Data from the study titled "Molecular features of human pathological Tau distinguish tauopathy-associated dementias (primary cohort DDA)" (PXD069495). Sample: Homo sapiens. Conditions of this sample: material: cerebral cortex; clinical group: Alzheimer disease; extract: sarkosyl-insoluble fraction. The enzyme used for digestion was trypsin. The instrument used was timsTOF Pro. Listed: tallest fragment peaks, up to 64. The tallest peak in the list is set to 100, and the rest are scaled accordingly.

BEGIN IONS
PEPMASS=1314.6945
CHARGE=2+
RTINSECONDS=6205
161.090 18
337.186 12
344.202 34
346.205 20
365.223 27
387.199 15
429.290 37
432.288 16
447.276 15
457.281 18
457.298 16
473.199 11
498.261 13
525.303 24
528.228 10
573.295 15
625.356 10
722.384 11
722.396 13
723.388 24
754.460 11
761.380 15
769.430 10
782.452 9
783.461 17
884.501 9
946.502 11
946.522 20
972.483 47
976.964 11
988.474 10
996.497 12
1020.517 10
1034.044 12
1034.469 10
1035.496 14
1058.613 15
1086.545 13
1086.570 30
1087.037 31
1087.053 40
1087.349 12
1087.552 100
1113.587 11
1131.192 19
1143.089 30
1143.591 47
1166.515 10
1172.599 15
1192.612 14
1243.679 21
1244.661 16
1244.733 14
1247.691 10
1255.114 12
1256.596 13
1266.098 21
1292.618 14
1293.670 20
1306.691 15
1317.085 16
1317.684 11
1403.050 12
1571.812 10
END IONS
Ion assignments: [(722.38, "y5"), (972.48, "y7"), (1172.60, "y9"), (1086.55, "y19^2"), (1143.09, "y20^2"), (1192.61, "y21^2"), (344.20, "b3"), (457.28, "b4"), (782.45, "b7"), (1058.61, "b9"), (1243.68, "b11"), (429.29, "a4"), (1087.04, "y19^2+i"), (1143.59, "y20^2+i")]
Best match: IMVIPDLYLNAGGVTVSYFEWLK (prob. 85%); or another sequence or form (prob. 15%)
Formula: C126H190N26O33S
Matched intensity: 29%
Bond coverage: 9 of 22
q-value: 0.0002
Protein: Glutamate dehydrogenase 1, mitochondrial (GLUD1, P00367)
Protein positions: 422-444
Order not shown by the fragments: I1-M2, P5-L7, Y8-L9, N10-A11, G12-V14, T15-V16, S17-Y18, F19-K23